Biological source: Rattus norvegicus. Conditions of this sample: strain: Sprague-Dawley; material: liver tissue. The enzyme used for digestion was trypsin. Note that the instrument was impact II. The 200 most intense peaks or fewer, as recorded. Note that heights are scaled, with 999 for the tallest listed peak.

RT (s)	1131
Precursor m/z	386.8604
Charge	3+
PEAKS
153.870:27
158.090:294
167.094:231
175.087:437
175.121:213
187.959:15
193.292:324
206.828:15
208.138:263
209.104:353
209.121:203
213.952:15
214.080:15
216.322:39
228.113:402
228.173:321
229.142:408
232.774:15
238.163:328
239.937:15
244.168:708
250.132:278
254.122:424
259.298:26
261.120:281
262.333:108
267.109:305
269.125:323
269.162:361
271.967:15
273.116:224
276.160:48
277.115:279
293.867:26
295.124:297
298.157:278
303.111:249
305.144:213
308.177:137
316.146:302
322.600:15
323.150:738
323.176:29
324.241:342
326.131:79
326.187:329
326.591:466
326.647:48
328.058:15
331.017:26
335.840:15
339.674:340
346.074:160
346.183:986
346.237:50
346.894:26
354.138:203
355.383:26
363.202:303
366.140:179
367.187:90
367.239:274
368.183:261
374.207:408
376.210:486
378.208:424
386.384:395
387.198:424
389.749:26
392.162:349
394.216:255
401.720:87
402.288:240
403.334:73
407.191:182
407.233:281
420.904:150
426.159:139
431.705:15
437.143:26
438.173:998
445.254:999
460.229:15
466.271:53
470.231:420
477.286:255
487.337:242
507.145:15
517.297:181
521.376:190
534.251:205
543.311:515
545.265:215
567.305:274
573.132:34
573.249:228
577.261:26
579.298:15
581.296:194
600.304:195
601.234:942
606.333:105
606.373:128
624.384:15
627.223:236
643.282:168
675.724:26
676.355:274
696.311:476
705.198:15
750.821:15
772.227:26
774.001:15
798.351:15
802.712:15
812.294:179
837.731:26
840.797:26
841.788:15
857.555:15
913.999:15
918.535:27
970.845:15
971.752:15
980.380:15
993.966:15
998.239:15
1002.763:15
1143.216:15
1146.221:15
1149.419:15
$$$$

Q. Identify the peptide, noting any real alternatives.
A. HGQDYLVGNR
Confidence in the match: fairly confident

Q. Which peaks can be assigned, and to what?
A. 175.121 y1, 346.183 y3, 445.254 y4, 323.150 b3, 438.173 b4, 601.234 b5, 407.191 b7++, 158.090 y1-NH3, 696.311 b6-H2O, 167.094 a2